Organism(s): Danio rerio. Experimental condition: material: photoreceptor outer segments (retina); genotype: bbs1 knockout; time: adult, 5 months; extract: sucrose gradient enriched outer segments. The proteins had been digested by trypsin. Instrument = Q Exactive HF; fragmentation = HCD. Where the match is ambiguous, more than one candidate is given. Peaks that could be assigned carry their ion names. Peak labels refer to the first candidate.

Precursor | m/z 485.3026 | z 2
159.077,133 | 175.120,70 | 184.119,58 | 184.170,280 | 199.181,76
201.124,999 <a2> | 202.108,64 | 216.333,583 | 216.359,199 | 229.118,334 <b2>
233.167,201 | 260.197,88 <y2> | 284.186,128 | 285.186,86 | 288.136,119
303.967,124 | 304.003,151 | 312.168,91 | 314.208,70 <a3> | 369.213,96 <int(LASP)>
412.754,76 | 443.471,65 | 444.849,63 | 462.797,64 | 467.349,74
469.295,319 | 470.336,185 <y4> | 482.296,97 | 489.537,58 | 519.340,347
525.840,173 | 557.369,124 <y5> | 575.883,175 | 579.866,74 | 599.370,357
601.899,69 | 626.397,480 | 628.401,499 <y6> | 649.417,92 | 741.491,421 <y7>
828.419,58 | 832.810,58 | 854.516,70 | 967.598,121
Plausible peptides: {"DLLASPLIK": "very high, 99%"}
Modifications: none | Elemental formula: C45H80N10O13 | Calculated mass: 968.5906 Da | Precursor error: +0.0 ppm | Backbone bonds with an ion: 5 of 8 | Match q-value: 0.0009 | Protein match: Oxidation resistance protein 1 (oxr1b, I3ISS4) | Position in protein: 28-36